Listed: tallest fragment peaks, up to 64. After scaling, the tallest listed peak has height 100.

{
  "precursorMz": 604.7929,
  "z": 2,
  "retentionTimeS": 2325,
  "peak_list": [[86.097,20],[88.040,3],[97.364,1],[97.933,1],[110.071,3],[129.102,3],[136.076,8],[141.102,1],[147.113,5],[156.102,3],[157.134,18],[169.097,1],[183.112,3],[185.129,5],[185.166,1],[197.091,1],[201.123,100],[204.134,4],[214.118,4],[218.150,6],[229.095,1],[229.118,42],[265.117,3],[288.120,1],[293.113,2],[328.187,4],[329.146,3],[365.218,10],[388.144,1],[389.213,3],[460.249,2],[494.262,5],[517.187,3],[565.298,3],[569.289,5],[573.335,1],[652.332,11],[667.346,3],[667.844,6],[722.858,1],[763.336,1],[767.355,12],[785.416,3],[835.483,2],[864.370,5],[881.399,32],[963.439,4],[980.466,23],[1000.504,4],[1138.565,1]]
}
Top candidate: DIVNDSAEFAK (99%)
Modified residues: none
Explained intensity: 77%
Backbone bonds with an ion: 9 of 10
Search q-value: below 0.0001
Source protein: Pyruvate dehydrogenase E1 component subunit alpha (pdhA, A1B8W4)
Protein's organism: Paracoccus denitrificans
Neutral mass: 1207.571 Da
Matched peaks: 86.097 = immonium L/I, 88.040 = a1, 129.102 = y1-H2O, 147.113 = y1, 201.123 = a2, 214.118 = int(VN), 218.150 = y2, 229.118 = b2, 288.120 = int(SAE), 328.187 = b3, 329.146 = int(VND), 365.218 = y3, 388.144 = int(NDSA), 494.262 = y4, 565.298 = y5, 652.332 = y6, 767.355 = y7, 864.370 = y8-NH3, 881.399 = y8, 963.439 = y9-NH3, 980.466 = y9

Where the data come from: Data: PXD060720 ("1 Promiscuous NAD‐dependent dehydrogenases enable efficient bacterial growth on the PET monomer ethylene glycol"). Species: Paracoccus denitrificans SD1. Recorded for this sample: material: cells. enzyme=trypsin. Instrument = Orbitrap Exploris 480; fragmentation = HCD.